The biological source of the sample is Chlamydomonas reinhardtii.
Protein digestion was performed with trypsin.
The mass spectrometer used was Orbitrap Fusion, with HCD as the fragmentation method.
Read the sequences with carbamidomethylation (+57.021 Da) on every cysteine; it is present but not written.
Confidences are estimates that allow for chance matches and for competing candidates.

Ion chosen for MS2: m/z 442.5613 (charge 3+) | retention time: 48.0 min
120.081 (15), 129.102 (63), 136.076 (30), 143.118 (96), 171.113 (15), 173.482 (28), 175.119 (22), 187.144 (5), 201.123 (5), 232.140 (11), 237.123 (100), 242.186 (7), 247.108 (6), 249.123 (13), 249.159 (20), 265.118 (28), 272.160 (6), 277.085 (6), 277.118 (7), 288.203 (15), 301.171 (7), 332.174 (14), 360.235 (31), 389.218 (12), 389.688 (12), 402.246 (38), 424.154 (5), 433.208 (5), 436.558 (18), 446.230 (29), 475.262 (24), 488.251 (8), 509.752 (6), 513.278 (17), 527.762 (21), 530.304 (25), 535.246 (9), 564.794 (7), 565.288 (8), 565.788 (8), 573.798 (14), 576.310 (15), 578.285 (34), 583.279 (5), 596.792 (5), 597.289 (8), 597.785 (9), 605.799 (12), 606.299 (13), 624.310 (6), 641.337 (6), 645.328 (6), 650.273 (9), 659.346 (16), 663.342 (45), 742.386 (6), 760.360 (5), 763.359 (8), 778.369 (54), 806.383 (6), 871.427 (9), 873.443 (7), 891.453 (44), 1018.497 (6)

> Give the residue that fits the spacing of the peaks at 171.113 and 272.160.
Between the peaks lies a gap of 101.047, matching threonine (T), for which the residue mass is 101.048.

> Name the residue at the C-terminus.
That is lysine (K).

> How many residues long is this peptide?
12 residues.

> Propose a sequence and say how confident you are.
GLTYLDSTDGRK
Confidence: 99%
Also possible: -

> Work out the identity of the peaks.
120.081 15 ?
129.102 63 y1-H2O
136.076 30 imm. Y
143.118 96 a2
171.113 15 b2
173.482 28 ?
175.119 22 ?
187.144 5 ?
201.123 5 ?
232.140 11 ?
237.123 100 int. TY-CO
242.186 7 ?
247.108 6 int. TY-H2O
249.123 13 ?
249.159 20 ?
265.118 28 int. TY
272.160 6 b3
277.085 6 ?
277.118 7 ?
288.203 15 ?
301.171 7 ?
332.174 14 y6^2
360.235 31 y3
389.218 12 ?
389.688 12 y7^2
402.246 38 ?
424.154 5 ?
433.208 5 ?
436.558 18 prec-H2O^3
446.230 29 y8^2
475.262 24 y4
488.251 8 ?
509.752 6 ?
513.278 17 ?
527.762 21 y9^2
530.304 25 ?
535.246 9 ?
564.794 7 ?
565.288 8 ?
565.788 8 ?
573.798 14 ?
576.310 15 y5
578.285 34 y10^2
583.279 5 ?
596.792 5 ?
597.289 8 ?
597.785 9 ?
605.799 12 ?
606.299 13 ?
624.310 6 ?
641.337 6 ?
645.328 6 b6-H2O
650.273 9 ?
659.346 16 ?
663.342 45 prec^2
742.386 6 ?
760.360 5 y7-H2O
763.359 8 ?
778.369 54 y7
806.383 6 ?
871.427 9 ?
873.443 7 y8-H2O
891.453 44 y8
1018.497 6 ?
Probably mixed in: IKFEM(ox)EQNLR, 3+, precursor 441.90. Ions: y1 175.119, b2 242.186, y2 288.203, y3 402.246, y4 530.304, y5 659.346, y6 806.383